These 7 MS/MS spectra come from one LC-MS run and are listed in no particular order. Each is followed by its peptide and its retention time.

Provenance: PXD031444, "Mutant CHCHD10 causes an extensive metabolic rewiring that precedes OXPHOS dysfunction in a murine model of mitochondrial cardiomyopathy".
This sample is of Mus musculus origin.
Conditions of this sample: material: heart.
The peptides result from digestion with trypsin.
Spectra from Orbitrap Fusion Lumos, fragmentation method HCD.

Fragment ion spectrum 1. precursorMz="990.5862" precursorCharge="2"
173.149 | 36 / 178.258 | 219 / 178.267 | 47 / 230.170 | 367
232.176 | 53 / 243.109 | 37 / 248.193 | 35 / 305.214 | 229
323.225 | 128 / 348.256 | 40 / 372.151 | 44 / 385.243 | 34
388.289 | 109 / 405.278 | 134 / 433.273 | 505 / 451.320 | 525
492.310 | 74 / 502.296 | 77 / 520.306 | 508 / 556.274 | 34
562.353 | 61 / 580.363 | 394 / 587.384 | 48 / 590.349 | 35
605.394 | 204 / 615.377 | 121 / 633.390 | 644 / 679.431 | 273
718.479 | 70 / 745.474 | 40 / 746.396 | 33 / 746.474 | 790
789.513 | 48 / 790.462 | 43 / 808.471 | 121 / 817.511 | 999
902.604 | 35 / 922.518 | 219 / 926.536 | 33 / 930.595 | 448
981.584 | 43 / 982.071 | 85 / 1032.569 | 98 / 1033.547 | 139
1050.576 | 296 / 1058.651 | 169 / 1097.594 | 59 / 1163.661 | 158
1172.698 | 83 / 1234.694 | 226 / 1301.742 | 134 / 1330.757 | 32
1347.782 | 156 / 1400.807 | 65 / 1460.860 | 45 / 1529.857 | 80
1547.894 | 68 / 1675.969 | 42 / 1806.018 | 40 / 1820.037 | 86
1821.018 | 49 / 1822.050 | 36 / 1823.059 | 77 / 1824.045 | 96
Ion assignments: y1 451.320, y2 580.363, y3 679.431, y4 808.471, y5 922.518, y6 1050.576, y7 1163.661, y8 1234.694, y9 1347.782, y10 1460.860, y11 1547.894, b1 433.273, b2 520.306, b3 633.390, b4 746.474, b5 817.511, b6 930.595, b7 1058.651, b8 1172.698, b9 1301.742, b10 1400.807, b11 1529.857, y2-H2O 562.353, y4-H2O 790.462, y6-H2O 1032.569, y6-NH3 1033.547, y9-NH3 1330.757, b2-H2O 502.296, b3-H2O 615.377, a1 405.278, a2 492.310, a3 605.394, a4 718.479, a5 789.513, a6 902.604, precursor-H2O++ 981.584, precursor-NH3++ 982.071, int(QN) 243.109, int(QNE) 372.151, int(SILA) 385.243, intact tag 305.214
Proposed peptides:
#1 [TMTpro]-QSILAIQNEVEK[TMTpro] | high, 99%
Elution time: 67.2 minutes

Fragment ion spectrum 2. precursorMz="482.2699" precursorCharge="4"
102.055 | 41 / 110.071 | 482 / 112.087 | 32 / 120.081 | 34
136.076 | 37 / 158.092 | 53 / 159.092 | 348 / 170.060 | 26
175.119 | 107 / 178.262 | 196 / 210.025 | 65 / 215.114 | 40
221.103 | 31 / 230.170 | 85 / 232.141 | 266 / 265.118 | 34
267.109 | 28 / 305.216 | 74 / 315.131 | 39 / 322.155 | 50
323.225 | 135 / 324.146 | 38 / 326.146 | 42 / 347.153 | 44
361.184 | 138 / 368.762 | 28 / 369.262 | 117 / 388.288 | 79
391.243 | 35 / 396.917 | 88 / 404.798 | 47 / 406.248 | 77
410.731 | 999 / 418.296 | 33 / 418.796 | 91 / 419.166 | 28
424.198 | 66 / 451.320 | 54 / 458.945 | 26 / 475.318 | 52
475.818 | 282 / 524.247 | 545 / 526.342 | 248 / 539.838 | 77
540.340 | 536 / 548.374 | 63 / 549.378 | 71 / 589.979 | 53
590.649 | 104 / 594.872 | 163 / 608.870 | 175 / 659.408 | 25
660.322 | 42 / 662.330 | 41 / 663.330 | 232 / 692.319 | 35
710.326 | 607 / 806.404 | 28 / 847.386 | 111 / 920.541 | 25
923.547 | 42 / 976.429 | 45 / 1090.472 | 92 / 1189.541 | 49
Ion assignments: y1 175.119, y2 232.141, y3 361.184, y4 524.247, y5 710.326, y6 847.386, y6++ 424.198, y7 976.429, y7+++ 326.146, y8 1090.472, y9 1189.541, b1++ 369.262, b2++ 418.796, b3++ 475.818, b4++ 540.340, b5++ 608.870, b5+++ 406.248, y1-NH3 158.092, y2-NH3 215.114, y5-H2O 692.319, y5-NH3++ 347.153, int(EH) 267.109, int(HW) 324.146, immonium E 102.055, immonium H 110.071, immonium R-NH3 112.087, immonium Y 136.076, immonium W 159.092, intact tag 305.216
Proposed peptides:
#1 [TMTpro]-K[TMTpro]VNEHWYEGR | high, 99%
Elution time: 30.4 minutes

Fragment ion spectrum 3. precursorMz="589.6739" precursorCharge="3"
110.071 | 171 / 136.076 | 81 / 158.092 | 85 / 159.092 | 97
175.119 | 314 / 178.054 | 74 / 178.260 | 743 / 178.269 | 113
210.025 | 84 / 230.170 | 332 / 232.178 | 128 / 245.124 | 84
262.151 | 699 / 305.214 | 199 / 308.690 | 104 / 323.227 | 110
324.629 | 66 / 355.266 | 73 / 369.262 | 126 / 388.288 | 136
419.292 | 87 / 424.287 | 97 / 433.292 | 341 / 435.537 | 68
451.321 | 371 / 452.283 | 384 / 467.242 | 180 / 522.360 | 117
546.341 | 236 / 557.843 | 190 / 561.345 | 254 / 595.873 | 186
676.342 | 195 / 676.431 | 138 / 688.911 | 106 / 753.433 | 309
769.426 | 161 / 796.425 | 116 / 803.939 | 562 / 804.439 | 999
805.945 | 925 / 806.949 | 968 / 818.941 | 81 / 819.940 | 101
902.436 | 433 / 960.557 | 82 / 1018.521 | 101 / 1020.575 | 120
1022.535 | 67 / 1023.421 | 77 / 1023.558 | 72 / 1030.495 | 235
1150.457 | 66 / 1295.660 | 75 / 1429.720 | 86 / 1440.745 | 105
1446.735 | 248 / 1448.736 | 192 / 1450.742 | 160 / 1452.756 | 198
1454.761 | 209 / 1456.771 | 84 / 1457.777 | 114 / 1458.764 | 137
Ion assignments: y1 175.119, y2 262.151, y5 676.342, y7 902.436, y8 1030.495, b1++ 369.262, b2++ 433.292, b4++ 546.341, b5++ 595.873, b6++ 688.911, b7++ 753.433, y1-NH3 158.092, y2-NH3 245.124, b2-H2O++ 424.287, immonium W 159.092, intact tag 305.214
Proposed peptides:
#1 [TMTpro]-K[TMTpro]QPEVWESR | high, 99%
Elution time: 33.4 minutes

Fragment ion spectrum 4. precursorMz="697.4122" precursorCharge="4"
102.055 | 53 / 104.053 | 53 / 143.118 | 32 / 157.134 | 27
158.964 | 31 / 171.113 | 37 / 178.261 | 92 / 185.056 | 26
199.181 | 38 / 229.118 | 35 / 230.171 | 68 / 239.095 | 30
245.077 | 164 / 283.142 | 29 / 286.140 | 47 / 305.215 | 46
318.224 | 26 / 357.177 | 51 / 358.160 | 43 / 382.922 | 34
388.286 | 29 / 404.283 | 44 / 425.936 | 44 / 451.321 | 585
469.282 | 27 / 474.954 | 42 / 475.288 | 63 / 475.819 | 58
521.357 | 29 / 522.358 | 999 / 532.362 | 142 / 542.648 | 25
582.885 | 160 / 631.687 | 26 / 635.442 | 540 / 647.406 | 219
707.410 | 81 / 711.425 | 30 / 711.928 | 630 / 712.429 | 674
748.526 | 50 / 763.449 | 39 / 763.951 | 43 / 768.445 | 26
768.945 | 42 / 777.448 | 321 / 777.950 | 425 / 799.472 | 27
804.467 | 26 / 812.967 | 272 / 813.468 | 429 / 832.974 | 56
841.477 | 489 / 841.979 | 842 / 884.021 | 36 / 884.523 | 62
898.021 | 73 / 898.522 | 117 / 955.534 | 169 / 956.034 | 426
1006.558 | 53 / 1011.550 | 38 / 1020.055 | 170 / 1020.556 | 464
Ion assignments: y1 451.321, y2 522.358, y3 635.442, y3++ 318.224, y4 748.526, b1 404.283, b3++ 475.819, b4++ 532.362, b5++ 582.885, b6++ 647.406, b7++ 711.928, b8++ 777.448, b9++ 812.967, b10++ 841.477, b11++ 898.021, b12++ 955.534, b13++ 1020.055, b8-H2O++ 768.445, b13-NH3++ 1011.550, int(GL-CO) 143.118, int(GL) 171.113, int(LD) 229.118, int(DE) 245.077, int(GLD) 286.140, int(AGLD) 357.177, int(LDE) 358.160, immonium E 102.055, immonium M 104.053, intact tag 305.215, b7++ iso1 712.429, b8-H2O++ iso1 768.945, b8++ iso1 777.950, b9++ iso1 813.468, b10++ iso1 841.979, b11++ iso1 898.522
Proposed peptides:
#1 [TMTpro]-VK[TMTpro]NLTEEMAGLDEIIAK[TMTpro] | high, 99%
Elution time: 100.2 minutes

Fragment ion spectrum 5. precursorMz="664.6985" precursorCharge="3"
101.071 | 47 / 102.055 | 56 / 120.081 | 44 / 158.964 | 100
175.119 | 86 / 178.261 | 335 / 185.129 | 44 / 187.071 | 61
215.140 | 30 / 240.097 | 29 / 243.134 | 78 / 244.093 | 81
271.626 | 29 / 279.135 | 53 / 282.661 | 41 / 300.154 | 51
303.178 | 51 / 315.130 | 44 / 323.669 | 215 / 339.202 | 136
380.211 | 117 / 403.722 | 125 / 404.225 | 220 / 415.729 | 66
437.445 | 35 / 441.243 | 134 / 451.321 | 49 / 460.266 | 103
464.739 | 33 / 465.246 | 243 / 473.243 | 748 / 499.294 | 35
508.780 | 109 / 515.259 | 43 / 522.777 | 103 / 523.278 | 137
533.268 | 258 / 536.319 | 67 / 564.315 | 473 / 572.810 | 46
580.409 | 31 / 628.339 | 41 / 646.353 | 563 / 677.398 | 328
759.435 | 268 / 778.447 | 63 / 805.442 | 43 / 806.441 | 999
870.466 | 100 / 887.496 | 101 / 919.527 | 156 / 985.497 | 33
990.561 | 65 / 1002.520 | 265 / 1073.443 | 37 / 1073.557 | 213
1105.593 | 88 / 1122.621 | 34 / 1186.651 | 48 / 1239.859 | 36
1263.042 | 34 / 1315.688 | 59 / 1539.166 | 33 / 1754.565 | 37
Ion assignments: y1 175.119, y2 303.178, y3 404.225, y4 533.268, y5 646.353, y6 759.435, y7 887.496, y8 1002.520, y9 1073.557, y10 1186.651, y11 1315.688, b1 465.246, b2 564.315, b3 677.398, b4 806.441, b5 919.527, b6 990.561, b7 1105.593, y4-H2O 515.259, y5-H2O 628.339, y7-NH3 870.466, y8-NH3 985.497, a2 536.319, a4 778.447, int(LA) 185.129, int(AD) 187.071, int(LE-CO) 215.140, int(LE) 243.134, int(DQ) 244.093, int(LAD) 300.154, int(ADQ) 315.130, immonium Q 101.071, immonium E 102.055
Proposed peptides:
#1 [TMTpro]-C[Carbamidomethyl]VLELADQILETQR | high, 99%
Elution time: 108.3 minutes

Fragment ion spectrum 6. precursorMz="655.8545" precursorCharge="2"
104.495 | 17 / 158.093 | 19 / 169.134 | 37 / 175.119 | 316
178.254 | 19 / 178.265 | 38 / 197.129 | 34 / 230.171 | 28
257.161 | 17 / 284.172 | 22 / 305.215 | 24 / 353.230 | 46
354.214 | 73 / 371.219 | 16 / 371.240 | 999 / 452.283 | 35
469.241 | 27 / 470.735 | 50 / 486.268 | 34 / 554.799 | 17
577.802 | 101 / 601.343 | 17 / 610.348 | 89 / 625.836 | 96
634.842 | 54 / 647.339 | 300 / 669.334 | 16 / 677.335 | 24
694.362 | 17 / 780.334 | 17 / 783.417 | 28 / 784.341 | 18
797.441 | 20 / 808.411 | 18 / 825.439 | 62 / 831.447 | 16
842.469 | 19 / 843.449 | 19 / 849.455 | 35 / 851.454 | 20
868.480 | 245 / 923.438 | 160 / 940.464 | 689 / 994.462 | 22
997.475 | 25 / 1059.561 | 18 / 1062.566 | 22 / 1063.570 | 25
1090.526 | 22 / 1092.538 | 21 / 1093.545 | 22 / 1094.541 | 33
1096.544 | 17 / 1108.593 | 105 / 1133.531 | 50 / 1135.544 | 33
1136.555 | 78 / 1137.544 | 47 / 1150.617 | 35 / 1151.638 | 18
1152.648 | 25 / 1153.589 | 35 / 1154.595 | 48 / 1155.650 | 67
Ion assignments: y1 175.119, y3 371.240, y4 486.268, b1 452.283, b3 669.334, b4 825.439, b5 940.464, b5++ 470.735, y1-NH3 158.093, y2-NH3 257.161, y3-H2O 353.230, y3-NH3 354.214, y4-NH3 469.241, b4-NH3 808.411, b5-NH3 923.438, a4 797.441, precursor-NH3++ 647.339, int(PV-CO) 169.134, int(PV) 197.129, intact tag 305.215
Proposed peptides:
#1 [TMTpro]-FGC[Carbamidomethyl]RDPVR | high, 98%
Elution time: 21.7 minutes

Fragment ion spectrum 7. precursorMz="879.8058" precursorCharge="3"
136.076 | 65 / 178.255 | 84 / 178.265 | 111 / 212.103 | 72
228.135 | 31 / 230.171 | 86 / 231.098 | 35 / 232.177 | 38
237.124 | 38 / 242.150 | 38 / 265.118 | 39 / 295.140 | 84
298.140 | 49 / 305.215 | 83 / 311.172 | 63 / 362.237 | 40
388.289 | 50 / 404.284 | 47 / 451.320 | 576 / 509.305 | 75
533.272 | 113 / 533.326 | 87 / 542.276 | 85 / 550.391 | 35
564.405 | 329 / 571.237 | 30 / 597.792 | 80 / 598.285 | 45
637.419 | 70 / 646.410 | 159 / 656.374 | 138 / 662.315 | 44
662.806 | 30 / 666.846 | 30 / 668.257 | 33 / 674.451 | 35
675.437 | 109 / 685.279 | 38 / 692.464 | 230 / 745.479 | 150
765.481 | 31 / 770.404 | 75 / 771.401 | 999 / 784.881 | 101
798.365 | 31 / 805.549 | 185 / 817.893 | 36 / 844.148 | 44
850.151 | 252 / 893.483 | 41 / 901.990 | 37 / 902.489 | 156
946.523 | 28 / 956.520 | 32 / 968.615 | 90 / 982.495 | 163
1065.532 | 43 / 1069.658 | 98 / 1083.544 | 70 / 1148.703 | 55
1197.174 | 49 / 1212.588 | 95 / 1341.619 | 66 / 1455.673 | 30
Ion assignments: y1 451.320, y2 564.405, y3 692.464, y4 805.549, y5 968.615, y6 1069.658, b1 362.237, b2 509.305, b3 656.374, b4 771.401, b6 982.495, b7 1083.544, b8 1212.588, b9 1341.619, b10 1455.673, y3-H2O 674.451, y3-NH3 675.437, b7-H2O 1065.532, int(PN) 212.103, int(NL) 228.135, int(TE) 231.098, int(TY-CO) 237.124, int(LQ) 242.150, int(TY) 265.118, int(PNTEE) 571.237, int(PNTEEN) 685.279, immonium Y 136.076, intact tag 305.215
Proposed peptides:
#1 [TMTpro]-GFFDPNTEENLTYLQLK[TMTpro] | high, 99%
Elution time: 95.9 minutes